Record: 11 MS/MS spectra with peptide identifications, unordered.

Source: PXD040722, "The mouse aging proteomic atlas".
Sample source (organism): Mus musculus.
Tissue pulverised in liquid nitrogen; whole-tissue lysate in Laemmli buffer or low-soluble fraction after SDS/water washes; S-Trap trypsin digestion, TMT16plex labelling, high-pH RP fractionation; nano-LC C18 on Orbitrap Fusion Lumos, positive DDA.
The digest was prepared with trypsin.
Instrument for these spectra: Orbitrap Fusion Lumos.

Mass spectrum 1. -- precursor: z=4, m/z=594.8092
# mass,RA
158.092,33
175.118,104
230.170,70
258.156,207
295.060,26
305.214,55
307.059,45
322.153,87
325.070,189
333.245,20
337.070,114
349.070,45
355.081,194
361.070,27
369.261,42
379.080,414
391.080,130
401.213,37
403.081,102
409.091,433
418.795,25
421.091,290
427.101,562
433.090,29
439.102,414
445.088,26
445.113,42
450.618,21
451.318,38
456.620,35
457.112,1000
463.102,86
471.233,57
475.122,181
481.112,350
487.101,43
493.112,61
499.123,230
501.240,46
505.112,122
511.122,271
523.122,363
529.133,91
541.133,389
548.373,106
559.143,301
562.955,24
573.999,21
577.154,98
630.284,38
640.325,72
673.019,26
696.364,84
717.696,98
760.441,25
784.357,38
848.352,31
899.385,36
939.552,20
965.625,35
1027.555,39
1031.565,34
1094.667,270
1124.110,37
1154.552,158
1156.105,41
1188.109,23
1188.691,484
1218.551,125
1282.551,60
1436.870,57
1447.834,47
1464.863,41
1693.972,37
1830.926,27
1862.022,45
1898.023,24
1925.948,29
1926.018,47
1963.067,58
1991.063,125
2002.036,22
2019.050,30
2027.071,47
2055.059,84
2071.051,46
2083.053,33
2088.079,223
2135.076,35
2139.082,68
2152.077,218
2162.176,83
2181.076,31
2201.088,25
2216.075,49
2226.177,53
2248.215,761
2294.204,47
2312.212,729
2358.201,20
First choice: [+304.2071]-K[+304.2071]VEEVRDAM[+15.9949]ENEM[+15.9949]R (0.90)
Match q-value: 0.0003 | Organism: Mus musculus
Peak assignments: 158.092 is y1-NH3 | 175.118 is y1 | 258.156 is y2-CH4SO | 305.214 is intact tag | 322.153 is y2 | 369.261 is b1++ | 418.795 is b2++ | 450.618 is b6+++ | 501.240 is y4-CH4SO | 630.284 is y5-CH4SO | 848.352 is y7-CH4SO | 965.625 is b3 | 1094.667 is b4 | 1218.551 is y10-CH4SO | 1282.551 is y10 | 1436.870 is a7 | 1447.834 is b7-NH3 | 1464.863 is b7 | 1862.022 is b11-CH4SO | 1898.023 is a11 | 1926.018 is b11 | 1991.063 is b12-CH4SO | 2027.071 is a12 | 2055.059 is b12

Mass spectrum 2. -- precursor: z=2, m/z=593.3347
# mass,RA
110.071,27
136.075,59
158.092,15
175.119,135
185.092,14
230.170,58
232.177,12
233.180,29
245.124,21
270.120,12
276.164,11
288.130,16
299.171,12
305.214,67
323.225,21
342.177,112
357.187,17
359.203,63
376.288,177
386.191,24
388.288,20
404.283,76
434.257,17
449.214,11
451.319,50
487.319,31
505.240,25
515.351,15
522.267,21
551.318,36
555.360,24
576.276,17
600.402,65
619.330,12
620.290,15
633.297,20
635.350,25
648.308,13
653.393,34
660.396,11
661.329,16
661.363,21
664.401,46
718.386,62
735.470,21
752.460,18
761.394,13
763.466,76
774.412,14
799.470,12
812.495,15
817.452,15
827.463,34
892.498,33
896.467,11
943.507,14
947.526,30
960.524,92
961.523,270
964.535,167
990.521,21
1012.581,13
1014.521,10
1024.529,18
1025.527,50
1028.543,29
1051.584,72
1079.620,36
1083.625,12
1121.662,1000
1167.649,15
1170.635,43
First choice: [+304.2071]-VM[+15.9949]LYPSR (0.99)
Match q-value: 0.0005 | Organism: Mus musculus
Peak assignments: 136.075 is immonium Y | 158.092 is y1-NH3 | 175.119 is y1 | 245.124 is y2-NH3 | 305.214 is intact tag | 342.177 is y3-NH3 | 359.203 is y3 | 376.288 is a1 | 404.283 is b1 | 487.319 is b2-CH4SO | 505.240 is y4-NH3 | 522.267 is y4 | 551.318 is b2 | 600.402 is b3-CH4SO | 635.350 is y5 | 664.401 is b3 | 718.386 is y6-CH4SO | 763.466 is b4-CH4SO | 799.470 is a4 | 827.463 is b4

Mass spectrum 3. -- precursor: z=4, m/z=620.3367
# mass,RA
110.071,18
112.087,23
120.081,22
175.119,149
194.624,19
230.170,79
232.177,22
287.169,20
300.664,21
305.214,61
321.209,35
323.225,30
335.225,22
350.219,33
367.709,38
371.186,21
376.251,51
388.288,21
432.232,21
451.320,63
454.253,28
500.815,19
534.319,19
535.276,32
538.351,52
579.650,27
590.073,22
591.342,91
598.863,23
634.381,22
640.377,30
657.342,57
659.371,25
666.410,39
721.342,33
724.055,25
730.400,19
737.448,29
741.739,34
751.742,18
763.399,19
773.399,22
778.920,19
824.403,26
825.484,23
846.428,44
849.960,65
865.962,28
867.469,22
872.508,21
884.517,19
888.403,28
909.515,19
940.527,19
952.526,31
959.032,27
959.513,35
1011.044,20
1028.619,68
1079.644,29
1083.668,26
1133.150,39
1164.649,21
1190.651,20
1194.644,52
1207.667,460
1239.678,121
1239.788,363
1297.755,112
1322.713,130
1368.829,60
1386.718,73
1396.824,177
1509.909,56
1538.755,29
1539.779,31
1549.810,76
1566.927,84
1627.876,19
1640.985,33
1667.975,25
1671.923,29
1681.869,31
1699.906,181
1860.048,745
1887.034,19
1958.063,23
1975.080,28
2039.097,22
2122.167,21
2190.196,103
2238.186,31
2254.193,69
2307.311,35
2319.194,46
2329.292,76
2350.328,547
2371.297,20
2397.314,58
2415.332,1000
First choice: [+304.2071]-AASGAPLRPATVLGTM[+15.9949]EM[+15.9949]GRR (0.90)
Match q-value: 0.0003 | Organism: Mus musculus
Peak assignments: 112.087 is immonium R-NH3 | 175.119 is y1 | 194.624 is y3++ | 305.214 is intact tag | 376.251 is b1 | 534.319 is b3 | 535.276 is y4 | 591.342 is b4 | 598.863 is b10++ | 640.377 is b11-H2O++ | 825.484 is b15-H2O++ | 872.508 is b7 | 1028.619 is b8 | 1297.755 is b11 | 1368.829 is a12 | 1386.718 is y13-CH4SO | 1396.824 is b12 | 1509.909 is b13 | 1566.927 is b14 | 1667.975 is b15

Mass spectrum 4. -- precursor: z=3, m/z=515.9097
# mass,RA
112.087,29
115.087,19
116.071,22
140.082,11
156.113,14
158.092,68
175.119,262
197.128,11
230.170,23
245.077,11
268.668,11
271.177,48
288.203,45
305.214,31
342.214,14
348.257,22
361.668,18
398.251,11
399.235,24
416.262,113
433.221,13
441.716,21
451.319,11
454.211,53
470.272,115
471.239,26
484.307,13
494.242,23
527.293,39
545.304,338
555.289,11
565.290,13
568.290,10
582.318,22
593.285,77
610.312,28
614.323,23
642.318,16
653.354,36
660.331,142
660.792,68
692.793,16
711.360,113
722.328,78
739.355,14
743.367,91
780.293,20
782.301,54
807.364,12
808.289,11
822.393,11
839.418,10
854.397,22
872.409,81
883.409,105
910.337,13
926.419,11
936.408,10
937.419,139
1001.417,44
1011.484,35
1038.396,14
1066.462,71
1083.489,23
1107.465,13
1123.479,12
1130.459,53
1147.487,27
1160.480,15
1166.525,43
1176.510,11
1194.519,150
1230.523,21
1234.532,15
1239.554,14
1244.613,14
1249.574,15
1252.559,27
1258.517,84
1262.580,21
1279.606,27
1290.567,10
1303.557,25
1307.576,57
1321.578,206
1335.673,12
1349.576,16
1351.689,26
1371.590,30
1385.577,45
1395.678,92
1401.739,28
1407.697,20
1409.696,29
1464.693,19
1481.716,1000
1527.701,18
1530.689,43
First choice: [+304.2071]-C[+45.9877]REM[+15.9949]DEQIR (0.90)
Peak assignments: 112.087 is immonium R-NH3 | 158.092 is y1-NH3 | 175.119 is y1 | 271.177 is y2-NH3 | 288.203 is y2 | 305.214 is intact tag | 361.668 is b3-NH3++ | 398.251 is y3-H2O | 399.235 is y3-NH3 | 416.262 is y3 | 454.211 is b1 | 527.293 is y4-H2O | 545.304 is y4 | 582.318 is a2 | 593.285 is b2-NH3 | 610.312 is b2 | 642.318 is y5-H2O | 660.331 is y5 | 711.360 is a3 | 722.328 is b3-NH3 | 739.355 is b3 | 743.367 is y6-CH4SO | 807.364 is y6 | 822.393 is b4-CH4SO | 872.409 is y7-CH4SO | 936.408 is y7 | 937.419 is b5-CH4SO | 1001.417 is b5 | 1066.462 is b6-CH4SO | 1130.459 is b6 | 1194.519 is b7-CH4SO | 1230.523 is a7 | 1258.517 is b7 | 1371.590 is b8

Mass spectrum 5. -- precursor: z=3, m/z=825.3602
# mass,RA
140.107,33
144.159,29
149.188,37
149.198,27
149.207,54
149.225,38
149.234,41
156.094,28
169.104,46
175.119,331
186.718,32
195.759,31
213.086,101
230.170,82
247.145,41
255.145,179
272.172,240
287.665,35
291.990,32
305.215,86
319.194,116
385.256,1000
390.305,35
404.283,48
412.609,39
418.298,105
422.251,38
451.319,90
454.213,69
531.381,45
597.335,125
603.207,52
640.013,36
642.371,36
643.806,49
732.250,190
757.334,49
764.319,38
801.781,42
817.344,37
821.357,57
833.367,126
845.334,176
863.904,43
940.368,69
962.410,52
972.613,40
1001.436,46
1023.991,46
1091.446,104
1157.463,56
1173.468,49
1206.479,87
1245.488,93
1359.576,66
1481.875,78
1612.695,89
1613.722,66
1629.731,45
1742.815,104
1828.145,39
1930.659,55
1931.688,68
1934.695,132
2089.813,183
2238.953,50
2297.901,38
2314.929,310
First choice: [+304.2071]-C[+45.9877]C[+45.9877]ELPGLRDEESC[+45.9877]PDLPR (0.90)
Organism: Mus musculus
Peak assignments: 175.119 is y1 | 213.086 is int PD | 255.145 is y2-NH3 | 272.172 is y2 | 305.215 is intact tag | 385.256 is y3 | 454.213 is b1 | 597.335 is y5 | 603.207 is b2 | 732.250 is b3 | 817.344 is a4 | 821.357 is b11++ | 833.367 is y7 | 845.334 is b4 | 962.410 is y8 | 1091.446 is y9 | 1206.479 is y10 | 1612.695 is y14-NH3 | 1629.731 is y14 | 1742.815 is y15 | 2089.813 is b15

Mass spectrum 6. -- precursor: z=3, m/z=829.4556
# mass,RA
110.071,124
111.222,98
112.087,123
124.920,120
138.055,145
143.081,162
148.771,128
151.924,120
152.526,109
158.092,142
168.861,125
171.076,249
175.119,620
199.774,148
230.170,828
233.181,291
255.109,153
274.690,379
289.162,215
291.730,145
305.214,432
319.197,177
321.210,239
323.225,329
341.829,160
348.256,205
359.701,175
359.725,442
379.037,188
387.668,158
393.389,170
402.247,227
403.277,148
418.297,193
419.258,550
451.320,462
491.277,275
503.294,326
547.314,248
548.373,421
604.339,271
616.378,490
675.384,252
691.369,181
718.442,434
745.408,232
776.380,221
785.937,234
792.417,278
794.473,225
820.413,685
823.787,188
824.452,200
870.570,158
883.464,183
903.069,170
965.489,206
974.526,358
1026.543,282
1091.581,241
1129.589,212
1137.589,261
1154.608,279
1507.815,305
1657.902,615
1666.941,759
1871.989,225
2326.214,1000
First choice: [+304.2071]-NQGSEPK[+304.2071]YTQELTLNR (0.99)
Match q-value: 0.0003
Peak assignments: 112.087 is immonium R-NH3 | 158.092 is y1-NH3 | 175.119 is y1 | 289.162 is y2 | 305.214 is intact tag | 402.247 is y3 | 419.258 is b1 | 503.294 is y4 | 547.314 is b2 | 604.339 is b3 | 616.378 is y5 | 675.384 is b7++ | 691.369 is b4 | 792.417 is a5 | 794.473 is int PK[+304.2071]YT | 820.413 is b5 | 823.787 is p-NH3+++ | 974.526 is y8 | 1137.589 is y9 | 1666.941 is y11

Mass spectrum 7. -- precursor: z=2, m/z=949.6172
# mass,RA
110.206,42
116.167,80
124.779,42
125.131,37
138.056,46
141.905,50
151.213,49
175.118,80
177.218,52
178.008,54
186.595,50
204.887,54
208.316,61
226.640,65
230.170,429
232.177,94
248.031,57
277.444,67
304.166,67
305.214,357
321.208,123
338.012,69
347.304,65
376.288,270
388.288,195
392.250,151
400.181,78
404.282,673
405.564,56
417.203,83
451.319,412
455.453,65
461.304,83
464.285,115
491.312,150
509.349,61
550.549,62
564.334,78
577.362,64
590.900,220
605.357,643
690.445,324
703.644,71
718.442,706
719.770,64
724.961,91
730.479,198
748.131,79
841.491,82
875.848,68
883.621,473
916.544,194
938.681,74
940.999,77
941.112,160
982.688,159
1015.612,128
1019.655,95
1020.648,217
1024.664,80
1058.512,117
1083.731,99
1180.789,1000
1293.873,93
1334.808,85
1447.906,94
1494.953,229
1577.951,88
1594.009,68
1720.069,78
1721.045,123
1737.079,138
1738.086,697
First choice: [+304.2071]-VSNLPTVK[+304.2071]K[+304.2071] (0.99)
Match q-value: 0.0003 | Organism: Mus musculus
Peak assignments: 305.214 is intact tag | 376.288 is a1 | 404.282 is b1 | 451.319 is y1 | 491.312 is b2 | 577.362 is a3 | 590.900 is y5++ | 605.357 is b3 | 690.445 is a4 | 718.442 is b4 | 730.479 is int PTVK[+304.2071] | 883.621 is y2 | 916.544 is b6 | 941.112 is p-NH3++ | 982.688 is y3 | 1015.612 is b7 | 1083.731 is y4 | 1180.789 is y5 | 1293.873 is y6 | 1447.906 is b8 | 1494.953 is y8

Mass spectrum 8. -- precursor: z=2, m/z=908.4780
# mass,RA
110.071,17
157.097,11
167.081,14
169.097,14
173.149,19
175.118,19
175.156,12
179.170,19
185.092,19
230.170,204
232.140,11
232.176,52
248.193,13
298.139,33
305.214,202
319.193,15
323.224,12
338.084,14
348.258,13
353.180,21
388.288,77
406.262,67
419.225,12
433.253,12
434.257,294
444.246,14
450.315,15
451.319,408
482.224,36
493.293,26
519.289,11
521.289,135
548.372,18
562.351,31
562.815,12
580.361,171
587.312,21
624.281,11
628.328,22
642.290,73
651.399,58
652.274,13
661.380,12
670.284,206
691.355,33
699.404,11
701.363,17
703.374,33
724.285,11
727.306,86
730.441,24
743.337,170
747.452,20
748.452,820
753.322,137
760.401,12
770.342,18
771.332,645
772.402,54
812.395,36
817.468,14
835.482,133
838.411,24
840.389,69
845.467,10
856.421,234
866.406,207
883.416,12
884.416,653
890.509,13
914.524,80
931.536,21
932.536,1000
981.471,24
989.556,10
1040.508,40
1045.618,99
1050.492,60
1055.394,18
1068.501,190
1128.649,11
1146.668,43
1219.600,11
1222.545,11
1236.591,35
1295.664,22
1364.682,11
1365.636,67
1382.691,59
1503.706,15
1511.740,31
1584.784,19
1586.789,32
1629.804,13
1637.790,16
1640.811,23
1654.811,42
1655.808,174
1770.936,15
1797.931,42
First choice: [+304.2071]-ESC[+45.9877]TLPSPAEK[+304.2071] (0.90)
Organism: Mus musculus
Peak assignments: 157.097 is int PS-CO | 167.081 is int PS-H2O | 169.097 is int PA | 185.092 is int PS | 298.139 is int PAE | 305.214 is intact tag | 338.084 is int SC[+45.9877]T | 353.180 is int PSPA | 406.262 is a1 | 434.257 is b1 | 451.319 is y1 | 482.224 is int PSPAE | 493.293 is a2 | 521.289 is b2 | 562.351 is y2-H2O | 580.361 is y2 | 642.290 is a3 | 651.399 is y3 | 652.274 is b3-H2O | 670.284 is b3 | 730.441 is y4-H2O | 743.337 is a4 | 748.452 is y4 | 753.322 is b4-H2O | 771.332 is b4 | 817.468 is y5-H2O | 835.482 is y5 | 856.421 is a5 | 866.406 is b5-H2O | 884.416 is b5 | 914.524 is y6-H2O | 932.536 is y6 | 981.471 is b6 | 1040.508 is a7 | 1045.618 is y7 | 1050.492 is b7-H2O | 1068.501 is b7 | 1128.649 is y8-H2O | 1146.668 is y8 | 1236.591 is b9 | 1295.664 is y9 | 1364.682 is y10-H2O | 1365.636 is b10 | 1382.691 is y10

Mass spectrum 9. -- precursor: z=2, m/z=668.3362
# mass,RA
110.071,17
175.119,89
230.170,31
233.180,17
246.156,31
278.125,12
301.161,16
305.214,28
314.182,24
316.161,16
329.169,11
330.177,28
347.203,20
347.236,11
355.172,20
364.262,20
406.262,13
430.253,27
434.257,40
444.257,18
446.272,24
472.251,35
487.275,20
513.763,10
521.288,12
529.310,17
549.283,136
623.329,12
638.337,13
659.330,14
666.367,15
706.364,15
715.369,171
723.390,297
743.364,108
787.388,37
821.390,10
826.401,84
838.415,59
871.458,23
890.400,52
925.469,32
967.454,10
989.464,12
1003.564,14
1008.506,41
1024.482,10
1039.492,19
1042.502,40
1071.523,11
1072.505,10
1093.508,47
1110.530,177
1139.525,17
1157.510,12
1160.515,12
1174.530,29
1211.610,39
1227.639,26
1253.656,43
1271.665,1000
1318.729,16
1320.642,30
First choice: [+304.2071]-EDGHM[+15.9949]VTAR (0.99)
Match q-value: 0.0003 | Organism: Mus musculus
Peak assignments: 110.071 is immonium H | 175.119 is y1 | 246.156 is y2 | 305.214 is intact tag | 330.177 is y3-NH3 | 347.203 is y3 | 406.262 is a1 | 434.257 is b1 | 446.272 is y4 | 521.288 is a2 | 529.310 is y5-CH4SO | 549.283 is b2 | 659.330 is p-H2O++ | 666.367 is y6-CH4SO | 715.369 is a4 | 723.390 is y7-CH4SO | 743.364 is b4 | 787.388 is y7 | 826.401 is b5-CH4SO | 838.415 is y8-CH4SO | 890.400 is b5 | 925.469 is b6-CH4SO | 989.464 is b6 | 1072.505 is b7-H2O

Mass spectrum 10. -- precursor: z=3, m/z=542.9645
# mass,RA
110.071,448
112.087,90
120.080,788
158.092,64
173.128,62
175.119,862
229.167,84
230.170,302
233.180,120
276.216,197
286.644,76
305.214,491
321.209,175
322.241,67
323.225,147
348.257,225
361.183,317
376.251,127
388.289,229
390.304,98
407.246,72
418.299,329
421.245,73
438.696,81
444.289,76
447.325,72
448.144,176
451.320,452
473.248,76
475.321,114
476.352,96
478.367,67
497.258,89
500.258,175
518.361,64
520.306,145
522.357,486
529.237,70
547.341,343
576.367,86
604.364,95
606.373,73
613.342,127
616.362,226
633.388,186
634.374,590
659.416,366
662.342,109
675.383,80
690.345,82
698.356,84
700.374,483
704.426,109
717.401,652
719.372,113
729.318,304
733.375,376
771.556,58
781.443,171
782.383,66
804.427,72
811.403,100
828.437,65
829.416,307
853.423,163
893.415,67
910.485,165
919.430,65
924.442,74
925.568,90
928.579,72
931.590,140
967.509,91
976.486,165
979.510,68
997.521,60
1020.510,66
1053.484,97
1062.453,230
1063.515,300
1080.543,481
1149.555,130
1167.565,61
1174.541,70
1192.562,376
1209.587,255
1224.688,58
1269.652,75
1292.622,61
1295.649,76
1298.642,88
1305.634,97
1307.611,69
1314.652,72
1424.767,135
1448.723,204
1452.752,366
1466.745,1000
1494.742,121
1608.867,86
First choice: [+304.2071]-LESFESLRGER (0.99)
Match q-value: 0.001 | Organism: Mus musculus
Peak assignments: 112.087 is immonium R-NH3 | 120.080 is immonium F | 158.092 is y1-NH3 | 175.119 is y1 | 305.214 is intact tag | 361.183 is y3 | 390.304 is a1 | 418.299 is b1 | 497.258 is y8++ | 500.258 is y4-NH3 | 547.341 is b2 | 606.373 is a3 | 613.342 is y5-NH3 | 616.362 is b3-H2O | 634.374 is b3 | 700.374 is y6-NH3 | 717.401 is y6 | 781.443 is b4 | 828.437 is y7-H2O | 829.416 is y7-NH3 | 910.485 is b5 | 976.486 is y8-NH3 | 979.510 is b6-H2O | 997.521 is b6 | 1063.515 is y9-NH3 | 1080.543 is y9 | 1192.562 is y10-NH3 | 1209.587 is y10

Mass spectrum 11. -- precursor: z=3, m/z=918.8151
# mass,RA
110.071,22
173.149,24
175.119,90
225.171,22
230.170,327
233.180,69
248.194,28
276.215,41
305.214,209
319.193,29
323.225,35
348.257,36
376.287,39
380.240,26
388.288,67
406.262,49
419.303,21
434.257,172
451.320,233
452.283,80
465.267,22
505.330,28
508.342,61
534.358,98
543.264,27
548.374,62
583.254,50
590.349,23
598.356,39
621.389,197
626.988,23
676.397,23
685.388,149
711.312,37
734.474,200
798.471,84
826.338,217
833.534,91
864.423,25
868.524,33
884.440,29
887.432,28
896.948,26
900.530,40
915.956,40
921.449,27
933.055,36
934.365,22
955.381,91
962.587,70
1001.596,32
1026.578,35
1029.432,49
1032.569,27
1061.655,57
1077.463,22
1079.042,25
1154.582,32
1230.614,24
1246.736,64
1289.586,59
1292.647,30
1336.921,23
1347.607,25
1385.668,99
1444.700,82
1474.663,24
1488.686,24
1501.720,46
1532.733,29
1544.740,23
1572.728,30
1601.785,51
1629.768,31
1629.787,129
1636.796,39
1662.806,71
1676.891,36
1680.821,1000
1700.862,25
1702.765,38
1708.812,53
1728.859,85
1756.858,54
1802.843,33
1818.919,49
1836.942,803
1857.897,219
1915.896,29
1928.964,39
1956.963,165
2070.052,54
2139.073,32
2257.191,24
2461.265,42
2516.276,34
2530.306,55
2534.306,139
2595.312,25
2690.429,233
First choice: [+304.2071]-EC[+45.9877]QDEGK[+304.2071]GQVEVLSM[+15.9949]K[+304.2071] (0.90)
Organism: Mus musculus
Peak assignments: 305.214 is intact tag | 406.262 is a1 | 434.257 is b1 | 451.320 is y1 | 534.358 is y2-CH4SO | 583.254 is b2 | 598.356 is y2 | 621.389 is y3-CH4SO | 676.397 is int EGK[+304.2071]G | 685.388 is y3 | 711.312 is b3 | 734.474 is y4-CH4SO | 798.471 is y4 | 826.338 is b4 | 900.530 is y11++ | 955.381 is b5 | 962.587 is y6-CH4SO | 1026.578 is y6 | 1061.655 is y7-CH4SO | 1079.042 is b14++ | 1246.736 is y9-CH4SO | 1444.700 is b7 | 1501.720 is b8 | 1601.785 is a9 | 1629.787 is b9 | 1700.862 is a10 | 1728.859 is b10 | 1857.897 is b11 | 1928.964 is a12 | 1956.963 is b12 | 2070.052 is b13 | 2139.073 is b14-H2O | 2257.191 is y15-CH4SO